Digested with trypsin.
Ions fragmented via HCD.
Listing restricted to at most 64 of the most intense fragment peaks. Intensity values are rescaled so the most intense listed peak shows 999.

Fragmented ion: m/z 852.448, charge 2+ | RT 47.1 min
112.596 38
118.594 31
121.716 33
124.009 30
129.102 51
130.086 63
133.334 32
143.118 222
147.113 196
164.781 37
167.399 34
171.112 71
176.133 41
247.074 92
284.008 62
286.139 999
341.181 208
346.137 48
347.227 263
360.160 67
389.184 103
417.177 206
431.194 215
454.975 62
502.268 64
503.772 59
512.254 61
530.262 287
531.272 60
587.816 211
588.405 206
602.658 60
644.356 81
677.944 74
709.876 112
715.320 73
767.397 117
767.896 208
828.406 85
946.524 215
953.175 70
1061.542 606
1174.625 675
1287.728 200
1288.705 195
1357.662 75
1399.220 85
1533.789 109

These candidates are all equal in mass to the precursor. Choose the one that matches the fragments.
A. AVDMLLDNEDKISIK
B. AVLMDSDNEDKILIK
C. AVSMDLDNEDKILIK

A
b and y ion matches: 18 for A, 7 for B and 5 for C.

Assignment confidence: confident
Matched peaks:
129.102: y1-H2O
130.086: y1-NH3
143.118: a2
147.113: y1
171.112: b2
247.074: DM internal
286.139: b3
347.227: y3
389.184: a4
417.177: b4
502.268: a5
512.254: b5-H2O
530.262: b5
531.272: y9²⁺
587.816: y10²⁺
588.405: y5
644.356: y11²⁺
709.876: y12²⁺
767.397: y13²⁺
767.896: y13²⁺+i
946.524: y8
1061.542: y9
1174.625: y10
1287.728: y11
1357.662: b12
1533.789: y13